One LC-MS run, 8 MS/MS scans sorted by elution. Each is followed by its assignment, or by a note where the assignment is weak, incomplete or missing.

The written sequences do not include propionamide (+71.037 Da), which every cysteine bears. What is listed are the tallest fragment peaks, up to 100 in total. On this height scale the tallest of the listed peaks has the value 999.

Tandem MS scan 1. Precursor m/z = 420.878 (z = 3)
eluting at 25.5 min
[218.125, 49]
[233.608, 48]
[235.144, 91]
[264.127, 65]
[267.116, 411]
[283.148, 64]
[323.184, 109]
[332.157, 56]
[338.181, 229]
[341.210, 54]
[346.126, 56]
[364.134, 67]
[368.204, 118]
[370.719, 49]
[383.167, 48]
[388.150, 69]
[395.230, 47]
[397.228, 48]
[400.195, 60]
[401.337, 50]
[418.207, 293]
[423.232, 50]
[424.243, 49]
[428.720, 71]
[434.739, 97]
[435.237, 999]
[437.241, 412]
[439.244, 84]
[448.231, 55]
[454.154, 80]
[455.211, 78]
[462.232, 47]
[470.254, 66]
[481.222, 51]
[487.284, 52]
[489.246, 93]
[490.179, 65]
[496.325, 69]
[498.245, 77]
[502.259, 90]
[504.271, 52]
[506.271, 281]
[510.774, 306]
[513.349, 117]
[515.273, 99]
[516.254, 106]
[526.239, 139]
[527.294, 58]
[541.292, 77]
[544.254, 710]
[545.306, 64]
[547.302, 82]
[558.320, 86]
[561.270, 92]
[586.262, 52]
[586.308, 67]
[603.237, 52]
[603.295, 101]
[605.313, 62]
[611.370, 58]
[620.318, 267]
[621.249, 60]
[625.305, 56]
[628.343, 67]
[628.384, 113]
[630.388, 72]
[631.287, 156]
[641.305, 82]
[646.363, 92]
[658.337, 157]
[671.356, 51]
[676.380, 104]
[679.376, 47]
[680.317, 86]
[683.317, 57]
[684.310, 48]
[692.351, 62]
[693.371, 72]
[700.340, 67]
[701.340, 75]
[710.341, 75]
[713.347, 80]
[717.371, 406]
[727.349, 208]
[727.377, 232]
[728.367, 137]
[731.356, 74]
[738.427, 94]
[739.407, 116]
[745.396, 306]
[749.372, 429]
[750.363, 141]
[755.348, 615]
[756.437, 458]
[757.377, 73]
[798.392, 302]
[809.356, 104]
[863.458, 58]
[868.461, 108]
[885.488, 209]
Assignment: [-18.0106]-EEFRPNAPYR (fair)
Fragment matches: 218.125 y3++ | 338.181 y2+ | 368.204 int. RPN | 388.150 b3+ | 418.207 y3-NH3+ | 428.720 y7-NH3++ | 435.237 y3+ | 437.241 y7++ | 439.244 int. RPNA | 489.246 y4-NH3+ | 502.259 y8-NH3++ | 506.271 y4+ | 510.774 y8++ | 515.273 int. FRPN | 526.239 b4-H2O+ | 544.254 b4+ | 603.295 y5-NH3+ | 620.318 y5+ | 641.305 b5+ | 700.340 y6-NH3+ | 717.371 y6+ | 755.348 b6+ | 809.356 b7-NH3+

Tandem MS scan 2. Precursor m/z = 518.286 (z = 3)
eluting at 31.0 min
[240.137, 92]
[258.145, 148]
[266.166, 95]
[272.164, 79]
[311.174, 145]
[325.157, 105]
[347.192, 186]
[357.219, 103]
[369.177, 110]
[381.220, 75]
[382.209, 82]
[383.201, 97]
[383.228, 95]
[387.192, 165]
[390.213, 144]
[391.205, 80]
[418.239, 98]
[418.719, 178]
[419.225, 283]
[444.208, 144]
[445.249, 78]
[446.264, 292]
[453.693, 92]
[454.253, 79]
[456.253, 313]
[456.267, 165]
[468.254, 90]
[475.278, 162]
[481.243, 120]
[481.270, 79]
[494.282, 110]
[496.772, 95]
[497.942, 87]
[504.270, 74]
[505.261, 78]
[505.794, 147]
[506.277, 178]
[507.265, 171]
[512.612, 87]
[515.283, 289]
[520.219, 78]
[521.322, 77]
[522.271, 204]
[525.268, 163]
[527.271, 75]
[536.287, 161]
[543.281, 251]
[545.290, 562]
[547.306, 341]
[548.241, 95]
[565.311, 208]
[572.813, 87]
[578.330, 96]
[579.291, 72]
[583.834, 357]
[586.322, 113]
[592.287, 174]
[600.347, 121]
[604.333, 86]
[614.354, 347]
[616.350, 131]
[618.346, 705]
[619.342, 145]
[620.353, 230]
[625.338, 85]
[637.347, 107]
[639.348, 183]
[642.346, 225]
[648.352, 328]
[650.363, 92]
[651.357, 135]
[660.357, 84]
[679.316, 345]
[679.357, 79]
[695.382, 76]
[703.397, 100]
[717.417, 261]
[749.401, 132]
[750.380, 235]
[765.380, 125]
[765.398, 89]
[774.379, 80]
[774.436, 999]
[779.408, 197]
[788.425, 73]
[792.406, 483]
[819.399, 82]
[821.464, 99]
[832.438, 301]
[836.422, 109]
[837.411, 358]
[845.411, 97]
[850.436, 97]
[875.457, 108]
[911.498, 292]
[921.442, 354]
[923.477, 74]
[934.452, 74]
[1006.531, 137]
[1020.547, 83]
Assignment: [+27.9949]-TKEGVVHGVATVAEK (fair); T[+27.9949]KEGVVHGVATVAEK (speculative)
Organism: Homo sapiens
Fragment matches for the first candidate: 240.137 b2-H2O+ | 258.145 b2+ | 272.164 int. VAT | 347.192 y3+ | 369.177 b3-H2O+ | 387.192 b3+ | 390.213 b7++ | 418.719 b8++ | 444.208 b4+ | 446.264 y4+ | 456.253 y9++ | 468.254 b9++ | 496.772 y10-H2O++ | 505.794 y10++ | 512.612 prec-NH3+++ | 515.283 a5+ | 525.268 b5-H2O+ | 543.281 b5+ | 545.290 b11-H2O++ | 547.306 y5+ | 583.834 y12++ | 614.354 a6+ | 618.346 y6+ | 639.348 b13++ | 642.346 b6+ | 648.352 y13++ | 703.397 y14-H2O++ | 717.417 y7+ | 774.436 y8+ | 779.408 b7+ | 819.399 b8-NH3+ | 836.422 b8+ | 911.498 y9+ | 1006.531 b10+

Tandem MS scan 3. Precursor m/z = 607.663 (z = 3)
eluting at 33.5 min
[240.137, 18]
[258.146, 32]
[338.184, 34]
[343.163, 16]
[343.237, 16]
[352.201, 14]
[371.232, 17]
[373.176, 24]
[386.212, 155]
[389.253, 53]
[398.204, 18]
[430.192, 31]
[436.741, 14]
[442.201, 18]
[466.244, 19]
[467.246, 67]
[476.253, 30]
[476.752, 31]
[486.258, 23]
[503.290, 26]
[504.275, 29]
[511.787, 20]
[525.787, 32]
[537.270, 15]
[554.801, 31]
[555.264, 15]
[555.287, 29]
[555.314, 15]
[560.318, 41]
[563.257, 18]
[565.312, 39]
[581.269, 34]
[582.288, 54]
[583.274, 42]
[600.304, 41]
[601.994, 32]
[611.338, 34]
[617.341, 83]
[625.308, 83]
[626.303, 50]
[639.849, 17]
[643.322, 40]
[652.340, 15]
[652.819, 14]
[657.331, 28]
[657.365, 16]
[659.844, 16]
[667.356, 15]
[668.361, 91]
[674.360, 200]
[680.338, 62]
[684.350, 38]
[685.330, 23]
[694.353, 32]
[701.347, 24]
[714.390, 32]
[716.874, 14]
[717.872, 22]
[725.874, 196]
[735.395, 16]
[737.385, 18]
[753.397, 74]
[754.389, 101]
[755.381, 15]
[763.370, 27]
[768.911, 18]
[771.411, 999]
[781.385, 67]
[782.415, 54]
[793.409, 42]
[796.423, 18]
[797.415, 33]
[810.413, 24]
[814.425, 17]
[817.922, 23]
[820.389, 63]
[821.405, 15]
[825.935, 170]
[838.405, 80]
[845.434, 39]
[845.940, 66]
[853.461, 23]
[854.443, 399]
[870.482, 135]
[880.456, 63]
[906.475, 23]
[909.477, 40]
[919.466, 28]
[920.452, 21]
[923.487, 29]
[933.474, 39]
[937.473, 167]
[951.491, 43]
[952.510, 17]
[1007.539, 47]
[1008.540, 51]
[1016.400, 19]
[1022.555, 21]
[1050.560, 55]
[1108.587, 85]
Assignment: IGSLDNITHVPGGGNK[+114.0429]K (good)
Molecular formula: C77H129N25O26; Matched intensity: 73%; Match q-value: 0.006; Organism: Homo sapiens; Order taken from the database: K16-K17
Fragment matches: 240.137 b3-H2O+ | 258.146 b3+ | 338.184 int. THV | 343.163 int. LDN | 343.237 a4+ | 352.201 int. ITH | 371.232 b4+ | 373.176 int. GSLD | 386.212 y7++ | 389.253 y2+ | 430.192 int. SLDN | 466.244 int. NITH | 467.246 b9-H2O++ | 476.253 b9++ | 476.752 b9++ isotope | 486.258 b5+ | 503.290 y3+ | 504.275 y9++ | 525.787 b10++ | 554.801 y10++ | 560.318 y4+ | 565.312 b11-H2O++ | 582.288 b6-H2O+ | 583.274 b6-NH3+ | 600.304 b6+ | 601.994 prec-NH3+++ | 611.338 y11++ | 617.341 y5+ | 625.308 int. PGGGNK[+114.0429] | 657.331 y6-NH3+ | 659.844 b14++ | 668.361 y12++ | 674.360 y6+ | 716.874 b15++ | 725.874 y13++ | 754.389 y7-NH3+ | 771.411 y7+ | 782.415 y14++ | 796.423 b8-H2O+ | 797.415 b8-NH3+ | 814.425 b8+ | 825.935 y15++ | 845.434 y16-H2O++ | 845.940 y16-NH3++ | 853.461 y8-NH3+ | 854.443 y16++ | 870.482 y8+ | 933.474 b9-H2O+ | 951.491 b9+ | 1007.539 y9+ | 1008.540 y9+ isotope | 1050.560 b10+ | 1108.587 y10+

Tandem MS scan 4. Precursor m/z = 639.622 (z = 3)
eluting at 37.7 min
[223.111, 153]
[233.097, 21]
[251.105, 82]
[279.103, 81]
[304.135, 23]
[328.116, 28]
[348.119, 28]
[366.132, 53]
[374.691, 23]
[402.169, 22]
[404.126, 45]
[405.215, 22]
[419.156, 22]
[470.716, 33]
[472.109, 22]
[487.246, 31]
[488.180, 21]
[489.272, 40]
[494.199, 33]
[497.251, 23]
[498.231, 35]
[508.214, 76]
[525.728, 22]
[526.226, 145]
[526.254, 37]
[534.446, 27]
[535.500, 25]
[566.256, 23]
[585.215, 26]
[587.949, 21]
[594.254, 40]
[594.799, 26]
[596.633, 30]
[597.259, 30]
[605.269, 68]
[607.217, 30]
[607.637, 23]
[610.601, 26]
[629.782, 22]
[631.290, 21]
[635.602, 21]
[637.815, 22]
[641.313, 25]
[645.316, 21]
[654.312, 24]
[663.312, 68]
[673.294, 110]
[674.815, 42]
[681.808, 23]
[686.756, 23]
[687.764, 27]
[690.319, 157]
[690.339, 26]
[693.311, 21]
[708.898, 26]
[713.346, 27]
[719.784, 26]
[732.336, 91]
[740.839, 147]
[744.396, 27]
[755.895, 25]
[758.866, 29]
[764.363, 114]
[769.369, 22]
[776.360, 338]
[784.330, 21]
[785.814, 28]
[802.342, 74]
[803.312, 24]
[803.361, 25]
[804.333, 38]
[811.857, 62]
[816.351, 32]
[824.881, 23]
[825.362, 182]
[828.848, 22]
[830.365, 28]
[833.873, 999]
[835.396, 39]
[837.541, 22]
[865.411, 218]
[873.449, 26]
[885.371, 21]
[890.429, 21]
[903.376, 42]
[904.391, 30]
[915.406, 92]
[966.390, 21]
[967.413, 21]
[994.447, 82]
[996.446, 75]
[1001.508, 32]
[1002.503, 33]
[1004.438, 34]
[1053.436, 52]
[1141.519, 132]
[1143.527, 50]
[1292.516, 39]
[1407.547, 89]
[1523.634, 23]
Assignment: SYDATTHFETTCNDIK (firm)
Molecular formula: C81H121N21O31S; Matched intensity: 54%; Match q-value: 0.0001; Organism: Homo sapiens; Order taken from the database: T6-H7, N13-K16
Fragment matches: 223.111 a2+ | 233.097 b2-H2O+ | 251.105 b2+ | 348.119 b3-H2O+ | 366.132 b3+ | 404.126 int. CND | 419.156 b4-H2O+ | 489.272 y4+ | 631.290 y10-NH3++ | 663.312 y5+ | 681.808 y11-NH3++ | 690.319 y11++ | 732.336 y12-NH3++ | 740.839 y12++ | 764.363 y6+ | 776.360 y13++ | 824.881 y14-H2O++ | 825.362 y14-NH3++ | 833.873 y14++ | 865.411 y7+ | 915.406 y15++ | 994.447 y8+ | 1141.519 y9+

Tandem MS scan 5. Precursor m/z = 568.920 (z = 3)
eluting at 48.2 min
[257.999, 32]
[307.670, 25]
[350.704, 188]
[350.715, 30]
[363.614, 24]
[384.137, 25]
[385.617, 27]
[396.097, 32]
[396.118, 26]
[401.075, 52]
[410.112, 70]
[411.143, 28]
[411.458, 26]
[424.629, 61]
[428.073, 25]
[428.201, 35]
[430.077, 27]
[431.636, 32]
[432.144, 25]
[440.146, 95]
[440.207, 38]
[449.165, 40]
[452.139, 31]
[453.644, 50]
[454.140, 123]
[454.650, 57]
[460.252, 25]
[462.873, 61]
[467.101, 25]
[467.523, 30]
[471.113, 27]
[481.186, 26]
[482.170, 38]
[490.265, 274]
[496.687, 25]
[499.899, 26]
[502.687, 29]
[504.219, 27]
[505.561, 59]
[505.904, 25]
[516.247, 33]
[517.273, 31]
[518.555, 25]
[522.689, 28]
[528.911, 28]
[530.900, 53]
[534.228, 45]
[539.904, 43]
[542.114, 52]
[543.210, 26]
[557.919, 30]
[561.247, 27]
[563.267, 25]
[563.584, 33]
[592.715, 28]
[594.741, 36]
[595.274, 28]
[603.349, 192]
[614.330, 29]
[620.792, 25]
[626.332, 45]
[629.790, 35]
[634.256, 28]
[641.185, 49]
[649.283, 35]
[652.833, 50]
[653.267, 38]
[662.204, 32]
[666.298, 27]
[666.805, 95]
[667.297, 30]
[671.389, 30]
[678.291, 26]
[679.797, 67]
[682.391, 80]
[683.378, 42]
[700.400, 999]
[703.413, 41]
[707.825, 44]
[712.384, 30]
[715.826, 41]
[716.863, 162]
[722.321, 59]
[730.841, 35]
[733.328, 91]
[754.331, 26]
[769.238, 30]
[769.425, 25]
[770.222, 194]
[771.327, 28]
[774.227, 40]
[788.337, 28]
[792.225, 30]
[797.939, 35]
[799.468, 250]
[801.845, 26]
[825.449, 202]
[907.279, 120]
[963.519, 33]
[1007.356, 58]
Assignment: NMQNVEHVPLSLDR, carrying an iron(III) ion in place of three protons (+52.911 Da) at an undetermined site (tentative)
Fragment matches: 350.704 y6++ | 453.644 b7++ | 460.252 y8-NH3++ | 490.265 y4+ | 530.900 y13+++ | 603.349 y5+ | 666.298 y11++ | 682.391 y6-H2O+ | 683.378 y6-NH3+ | 700.400 y6+ | 799.468 y7+

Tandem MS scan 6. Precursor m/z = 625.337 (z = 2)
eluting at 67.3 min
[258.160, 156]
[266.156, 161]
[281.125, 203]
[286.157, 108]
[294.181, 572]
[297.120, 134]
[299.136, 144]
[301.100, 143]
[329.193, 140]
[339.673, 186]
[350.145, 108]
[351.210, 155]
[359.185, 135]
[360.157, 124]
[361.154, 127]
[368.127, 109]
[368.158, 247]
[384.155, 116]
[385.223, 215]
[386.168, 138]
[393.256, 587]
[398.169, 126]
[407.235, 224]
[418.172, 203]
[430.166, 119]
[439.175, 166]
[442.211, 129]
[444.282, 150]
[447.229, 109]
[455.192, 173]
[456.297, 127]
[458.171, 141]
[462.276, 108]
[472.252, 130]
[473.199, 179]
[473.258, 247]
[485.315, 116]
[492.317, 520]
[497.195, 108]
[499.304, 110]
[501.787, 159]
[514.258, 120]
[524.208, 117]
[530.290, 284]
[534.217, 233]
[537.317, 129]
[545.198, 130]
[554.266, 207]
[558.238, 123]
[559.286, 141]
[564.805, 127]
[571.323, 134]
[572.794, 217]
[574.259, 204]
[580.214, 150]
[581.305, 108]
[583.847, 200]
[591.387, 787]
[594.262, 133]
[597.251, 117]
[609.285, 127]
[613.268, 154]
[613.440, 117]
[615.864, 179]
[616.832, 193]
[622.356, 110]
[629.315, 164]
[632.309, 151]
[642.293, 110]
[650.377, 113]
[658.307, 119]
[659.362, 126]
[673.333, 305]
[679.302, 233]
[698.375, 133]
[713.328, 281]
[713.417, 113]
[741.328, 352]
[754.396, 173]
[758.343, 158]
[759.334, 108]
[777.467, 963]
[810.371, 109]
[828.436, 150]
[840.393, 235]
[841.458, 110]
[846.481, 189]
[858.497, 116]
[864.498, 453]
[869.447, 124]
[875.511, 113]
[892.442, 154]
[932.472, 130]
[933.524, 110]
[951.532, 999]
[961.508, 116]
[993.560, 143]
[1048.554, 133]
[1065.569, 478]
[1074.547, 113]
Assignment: T[-18.0106]TNSSWVVVFK (tentative); TT[-18.0106]NSSWVVVFK (tentative)
Organism: Homo sapiens
Fragment matches for the first candidate: 281.125 b3-H2O+ | 294.181 y2+ | 299.136 b3+ | 361.154 int. SSW | 368.158 b4-H2O+ | 385.223 int. WVV | 386.168 b4+ | 455.192 b5-H2O+ | 472.252 int. SWVV | 473.199 b5+ | 492.317 y4+ | 591.387 y5+ | 741.328 b7-NH3+ | 758.343 b7+ | 777.467 y6+ | 840.393 b8-NH3+ | 846.481 y7-H2O+ | 864.498 y7+ | 933.524 y8-H2O+ | 951.532 y8+ | 1048.554 y9-NH3+ | 1065.569 y9+

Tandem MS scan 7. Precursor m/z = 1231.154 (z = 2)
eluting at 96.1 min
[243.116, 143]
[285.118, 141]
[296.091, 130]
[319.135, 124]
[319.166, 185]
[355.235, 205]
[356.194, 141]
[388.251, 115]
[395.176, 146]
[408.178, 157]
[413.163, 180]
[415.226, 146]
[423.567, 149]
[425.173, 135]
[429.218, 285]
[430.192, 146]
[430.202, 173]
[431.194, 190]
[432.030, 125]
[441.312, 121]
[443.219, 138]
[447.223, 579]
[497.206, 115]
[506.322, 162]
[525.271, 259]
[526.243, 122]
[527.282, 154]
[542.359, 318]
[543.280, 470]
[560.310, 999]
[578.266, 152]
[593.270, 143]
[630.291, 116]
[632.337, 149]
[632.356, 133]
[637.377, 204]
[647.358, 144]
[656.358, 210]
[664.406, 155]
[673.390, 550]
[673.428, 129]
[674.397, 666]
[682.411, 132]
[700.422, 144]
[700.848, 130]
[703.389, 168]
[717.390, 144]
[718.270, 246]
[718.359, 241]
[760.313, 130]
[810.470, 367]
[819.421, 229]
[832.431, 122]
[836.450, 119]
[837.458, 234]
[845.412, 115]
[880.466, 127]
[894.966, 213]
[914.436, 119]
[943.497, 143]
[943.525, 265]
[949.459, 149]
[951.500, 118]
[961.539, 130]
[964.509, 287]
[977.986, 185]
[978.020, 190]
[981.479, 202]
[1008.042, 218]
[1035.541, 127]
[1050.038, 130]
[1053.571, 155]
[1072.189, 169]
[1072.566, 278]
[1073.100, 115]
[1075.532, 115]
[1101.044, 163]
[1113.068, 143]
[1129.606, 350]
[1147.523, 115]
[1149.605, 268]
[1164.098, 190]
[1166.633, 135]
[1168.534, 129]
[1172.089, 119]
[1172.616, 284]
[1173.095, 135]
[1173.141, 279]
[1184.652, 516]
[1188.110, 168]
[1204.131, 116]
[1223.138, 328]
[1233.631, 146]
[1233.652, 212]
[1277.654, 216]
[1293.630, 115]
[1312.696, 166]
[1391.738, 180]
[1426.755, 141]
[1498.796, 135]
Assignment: IITITGTQDQIQNAQYLLQNSV (firm)
Molecular formula: C107H177N29O37; Matched intensity: 37%; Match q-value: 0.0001; Organism: Homo sapiens; Order taken from the database: I1-I4, G6-T7, Q8-D9, Q10-I11, N20-V22
Fragment matches: 319.166 y3+ | 355.235 int. LLQ | 356.194 int. IQN | 429.218 y4-H2O+ | 430.192 y4-NH3+ | 441.312 b4+ | 447.223 y4+ | 542.359 b5+ | 543.280 y5-NH3+ | 560.310 y5+ | 656.358 y6-NH3+ | 673.390 y6+ | 682.411 b7-H2O+ | 700.422 b7+ | 810.470 b8-H2O+ | 819.421 y7-NH3+ | 836.450 y7+ | 943.497 b9+ | 964.509 y8+ | 1035.541 y9+ | 1053.571 b10-H2O+ | 1149.605 y10+ | 1166.633 b11-H2O+ | 1184.652 b11+ | 1277.654 y11+ | 1312.696 b12+ | 1426.755 b13+

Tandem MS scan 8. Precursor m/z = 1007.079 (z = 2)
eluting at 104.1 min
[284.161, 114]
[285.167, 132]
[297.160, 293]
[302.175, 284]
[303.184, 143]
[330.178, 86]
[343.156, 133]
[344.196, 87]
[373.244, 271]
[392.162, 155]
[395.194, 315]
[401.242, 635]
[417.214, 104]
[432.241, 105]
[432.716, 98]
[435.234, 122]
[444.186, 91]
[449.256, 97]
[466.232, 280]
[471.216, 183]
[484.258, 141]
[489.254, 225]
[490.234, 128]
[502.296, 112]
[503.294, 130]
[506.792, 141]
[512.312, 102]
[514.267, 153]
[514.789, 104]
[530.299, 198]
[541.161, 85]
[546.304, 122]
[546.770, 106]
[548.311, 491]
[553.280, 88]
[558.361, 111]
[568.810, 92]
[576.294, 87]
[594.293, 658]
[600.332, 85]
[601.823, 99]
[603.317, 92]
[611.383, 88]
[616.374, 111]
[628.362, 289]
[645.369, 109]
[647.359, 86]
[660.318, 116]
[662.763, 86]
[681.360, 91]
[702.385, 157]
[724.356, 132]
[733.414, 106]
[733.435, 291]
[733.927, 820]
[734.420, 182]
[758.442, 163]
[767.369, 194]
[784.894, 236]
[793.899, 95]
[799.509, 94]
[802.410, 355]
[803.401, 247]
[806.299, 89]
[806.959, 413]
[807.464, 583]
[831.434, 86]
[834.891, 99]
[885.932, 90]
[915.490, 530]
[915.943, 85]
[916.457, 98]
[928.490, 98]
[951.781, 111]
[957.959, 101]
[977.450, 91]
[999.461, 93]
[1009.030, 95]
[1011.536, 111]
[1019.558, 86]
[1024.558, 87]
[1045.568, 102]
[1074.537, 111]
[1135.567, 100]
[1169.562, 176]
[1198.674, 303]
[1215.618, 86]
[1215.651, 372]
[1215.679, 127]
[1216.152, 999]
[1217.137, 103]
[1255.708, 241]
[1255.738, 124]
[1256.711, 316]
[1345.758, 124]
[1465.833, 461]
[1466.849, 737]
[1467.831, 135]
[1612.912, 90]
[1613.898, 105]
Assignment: STIVFPLPIDMLQGIIGAK (fair)
Fragment matches: 284.161 b3-H2O+ | 302.175 b3+ | 344.196 int. VFP | 373.244 a4+ | 401.242 b4+ | 530.299 b5-H2O+ | 548.311 b5+ | 558.361 y6+ | 628.362 y12++ | 645.369 b6+ | 733.435 y14++ | 758.442 b7+ | 799.509 y8+ | 806.959 y15++ | 807.464 y15++ isotope | 1045.568 y10+ | 1255.708 y12+ | 1256.711 y12+ isotope | 1465.833 y14+ | 1612.912 y15+

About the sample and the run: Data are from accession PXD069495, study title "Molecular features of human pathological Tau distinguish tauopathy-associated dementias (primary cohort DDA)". The specimen is from Homo sapiens. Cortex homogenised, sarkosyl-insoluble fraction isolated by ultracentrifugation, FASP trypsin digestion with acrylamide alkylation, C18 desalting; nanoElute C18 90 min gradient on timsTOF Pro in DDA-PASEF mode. The sample: material: cerebral cortex; clinical group: Alzheimer disease; extract: sarkosyl-insoluble fraction. Protease: trypsin. Instrument = timsTOF Pro.